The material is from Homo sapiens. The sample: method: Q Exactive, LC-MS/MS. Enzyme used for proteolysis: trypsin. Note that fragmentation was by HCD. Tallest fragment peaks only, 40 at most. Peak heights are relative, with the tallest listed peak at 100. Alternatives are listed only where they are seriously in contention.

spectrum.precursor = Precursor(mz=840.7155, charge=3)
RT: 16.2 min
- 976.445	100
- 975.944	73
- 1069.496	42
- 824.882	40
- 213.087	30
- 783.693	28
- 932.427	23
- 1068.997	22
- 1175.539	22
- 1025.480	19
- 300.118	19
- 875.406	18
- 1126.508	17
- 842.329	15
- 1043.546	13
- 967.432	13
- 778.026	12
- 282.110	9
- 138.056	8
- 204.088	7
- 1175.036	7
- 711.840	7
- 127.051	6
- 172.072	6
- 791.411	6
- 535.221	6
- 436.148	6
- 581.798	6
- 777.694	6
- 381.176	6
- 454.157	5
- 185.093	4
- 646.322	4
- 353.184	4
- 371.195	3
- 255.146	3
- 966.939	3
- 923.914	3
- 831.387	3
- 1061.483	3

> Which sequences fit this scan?
1) GNPDSVSNTPEMEQRETTSSTPR	99%

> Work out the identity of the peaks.
y10²⁺	581.798
y11²⁺	646.322
y12²⁺	711.840
y14²⁺	824.882
y15²⁺	875.406
y16²⁺	932.427
y17²⁺	975.944
y18²⁺	1025.480
y19²⁺	1068.997
y20²⁺	1126.508
y21²⁺	1175.036
y21³⁺	783.693
b2	172.072
y2-NH3	255.146
y16-NH3²⁺	923.914
y17-H2O²⁺	966.939
y17-NH3²⁺	967.432
b5-NH3	454.157
int PD-CO	185.093
int PD	213.087
int PDS-H2O	282.110
int PDS	300.118
y17²⁺ isotope	976.445
y19²⁺ isotope	1069.496